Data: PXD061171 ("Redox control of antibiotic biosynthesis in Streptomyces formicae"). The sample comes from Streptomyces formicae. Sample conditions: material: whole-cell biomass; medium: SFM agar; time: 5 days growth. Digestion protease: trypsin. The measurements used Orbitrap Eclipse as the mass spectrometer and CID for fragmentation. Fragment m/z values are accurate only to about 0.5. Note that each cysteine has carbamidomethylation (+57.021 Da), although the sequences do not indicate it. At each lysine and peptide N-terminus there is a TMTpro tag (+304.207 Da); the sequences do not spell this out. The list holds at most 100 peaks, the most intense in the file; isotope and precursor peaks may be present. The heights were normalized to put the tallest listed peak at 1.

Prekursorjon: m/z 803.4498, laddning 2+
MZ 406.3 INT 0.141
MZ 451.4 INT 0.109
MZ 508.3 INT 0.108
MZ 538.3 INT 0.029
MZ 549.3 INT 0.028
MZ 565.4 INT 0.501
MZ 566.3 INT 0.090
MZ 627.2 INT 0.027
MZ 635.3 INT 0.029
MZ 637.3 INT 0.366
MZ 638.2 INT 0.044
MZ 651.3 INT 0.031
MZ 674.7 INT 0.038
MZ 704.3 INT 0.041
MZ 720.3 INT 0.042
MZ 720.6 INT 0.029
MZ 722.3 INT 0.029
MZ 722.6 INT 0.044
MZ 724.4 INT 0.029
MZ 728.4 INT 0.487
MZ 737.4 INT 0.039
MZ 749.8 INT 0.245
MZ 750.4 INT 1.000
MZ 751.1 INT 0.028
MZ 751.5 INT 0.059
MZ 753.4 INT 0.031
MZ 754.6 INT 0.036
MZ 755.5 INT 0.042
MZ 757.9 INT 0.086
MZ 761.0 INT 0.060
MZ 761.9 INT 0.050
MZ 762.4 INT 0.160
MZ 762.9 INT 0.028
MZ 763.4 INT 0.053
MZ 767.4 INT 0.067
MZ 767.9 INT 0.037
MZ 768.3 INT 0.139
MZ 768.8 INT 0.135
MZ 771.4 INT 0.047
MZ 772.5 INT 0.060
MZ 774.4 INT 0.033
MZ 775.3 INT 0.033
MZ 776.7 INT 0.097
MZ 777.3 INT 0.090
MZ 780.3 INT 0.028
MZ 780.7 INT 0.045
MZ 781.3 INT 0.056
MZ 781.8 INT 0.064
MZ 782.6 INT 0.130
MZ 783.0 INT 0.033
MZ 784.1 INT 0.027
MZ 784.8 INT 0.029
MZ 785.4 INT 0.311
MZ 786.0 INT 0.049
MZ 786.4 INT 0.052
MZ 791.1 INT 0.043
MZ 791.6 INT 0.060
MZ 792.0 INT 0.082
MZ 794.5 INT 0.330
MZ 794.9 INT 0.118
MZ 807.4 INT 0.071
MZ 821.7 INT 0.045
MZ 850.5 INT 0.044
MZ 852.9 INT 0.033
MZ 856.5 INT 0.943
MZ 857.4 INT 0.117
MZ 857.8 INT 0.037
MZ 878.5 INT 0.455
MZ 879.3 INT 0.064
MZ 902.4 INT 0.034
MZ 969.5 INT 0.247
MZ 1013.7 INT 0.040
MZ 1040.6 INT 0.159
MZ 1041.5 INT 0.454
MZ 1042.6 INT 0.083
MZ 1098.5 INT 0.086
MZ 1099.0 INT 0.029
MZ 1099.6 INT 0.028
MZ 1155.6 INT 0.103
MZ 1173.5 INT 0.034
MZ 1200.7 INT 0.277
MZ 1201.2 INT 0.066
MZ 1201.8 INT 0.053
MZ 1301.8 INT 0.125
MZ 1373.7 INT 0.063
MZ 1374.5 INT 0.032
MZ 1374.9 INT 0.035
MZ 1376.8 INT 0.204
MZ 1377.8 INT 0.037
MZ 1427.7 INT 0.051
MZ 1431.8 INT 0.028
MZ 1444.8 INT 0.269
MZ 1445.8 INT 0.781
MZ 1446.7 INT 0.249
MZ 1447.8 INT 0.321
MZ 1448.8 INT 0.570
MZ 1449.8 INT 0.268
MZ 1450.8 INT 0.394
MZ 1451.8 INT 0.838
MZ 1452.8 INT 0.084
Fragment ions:
406.3 b1
451.4 y1
508.3 y2
538.3 a2
565.4 y3
566.3 b2
637.3 b3
638.2 b3 M+1
728.4 y4
750.4 b4
794.5 precursor-H2O 2+
807.4 b5
850.5 a6
856.5 y6
857.4 y6 M+1
878.5 b6
879.3 b6 M+1
969.5 y7
1040.6 y8
1041.5 b7
1042.6 b7 M+1
1098.5 b8
1155.6 b9
1200.7 y9
Suggested sequence: TCAIGAYGGK
Reliability: 99%
Runners-up: none in contention
Modifications: only the fixed ones; Elemental formula: C58[13C]14H118N14[15N]4O20S; Theoretical neutral mass: 1604.8842 Da; Precursor mass error: +0.6 ppm; Cleavages seen: 9 of 9; Protein match: Ribose ABC transport system, periplasmic ribose-binding protein RbsB (KY5_7372c, A0A291QKP0); Residues: 57-66; Protein's organism: Streptomyces formicae; Neutral mass: 1604.885 Da; Order not shown by the fragments: none